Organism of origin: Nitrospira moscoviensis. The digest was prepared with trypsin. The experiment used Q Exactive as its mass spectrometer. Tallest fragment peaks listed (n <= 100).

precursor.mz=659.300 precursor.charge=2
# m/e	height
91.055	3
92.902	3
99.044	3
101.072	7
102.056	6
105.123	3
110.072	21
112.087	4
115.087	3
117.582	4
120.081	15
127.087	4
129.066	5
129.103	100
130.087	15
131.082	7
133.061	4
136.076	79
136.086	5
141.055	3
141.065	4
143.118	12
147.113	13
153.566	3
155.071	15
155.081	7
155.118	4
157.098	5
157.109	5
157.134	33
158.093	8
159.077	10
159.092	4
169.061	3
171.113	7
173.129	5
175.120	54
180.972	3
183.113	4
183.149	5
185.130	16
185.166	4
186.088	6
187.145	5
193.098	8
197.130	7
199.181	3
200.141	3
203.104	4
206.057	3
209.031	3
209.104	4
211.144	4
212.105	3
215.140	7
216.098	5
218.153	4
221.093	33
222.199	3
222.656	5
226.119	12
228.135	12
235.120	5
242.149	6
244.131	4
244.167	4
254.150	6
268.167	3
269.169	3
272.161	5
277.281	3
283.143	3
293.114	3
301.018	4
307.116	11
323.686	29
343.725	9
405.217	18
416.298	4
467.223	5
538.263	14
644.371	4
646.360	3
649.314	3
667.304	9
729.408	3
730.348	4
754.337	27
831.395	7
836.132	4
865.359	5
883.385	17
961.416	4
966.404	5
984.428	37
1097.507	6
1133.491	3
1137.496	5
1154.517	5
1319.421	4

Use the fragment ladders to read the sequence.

For precursor m/z 659.300 and charge 2+: neutral mass 1316.585 Da.

y series, C-terminal end first, starting from the mass of water plus a proton (19.018):
y1 175.120: +156.102 = R
y3 467.223: +292.103 = a gap that fits E + Y (order open)
y4 538.263: +71.040 = A
y5 667.304: +129.041 = E
y6 754.337: +87.033 = S
y7 883.385: +129.048 = E
y8 984.428: +101.043 = T
y9 1097.507: +113.079 = L/I
y10 1154.517: +57.010 = G
Spacing between the final y ion and MH+: 163.08 = Y

Reading, N- to C-terminus: YGLTESEA[292.103]R (unresolved stretches are given as masses). L stands for leucine or isoleucine, which have the same mass.

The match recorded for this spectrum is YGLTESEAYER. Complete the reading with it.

292.103 Da is YE, whose residues add up to 292.106.
Total: 1316.588 Da calculated, 1316.585 Da from the precursor.

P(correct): 0.90
Interpreted peaks:
  136.076 immonium Y
  175.120 y1
  984.428 y8
  221.093 b2
  754.337 y6
  883.385 y7
  538.263 y4
  667.304 y5
  158.093 y1-NH3
  193.098 a2
  102.056 immonium E
  254.150 internal GLT-H2O
  1097.507 y9
  272.161 internal GLT
  966.404 y8-H2O
  157.109 y1-H2O
  1154.517 y10
  467.223 y3
  865.359 y7-H2O
  1137.496 y10-NH3
  112.087 immonium R-NH3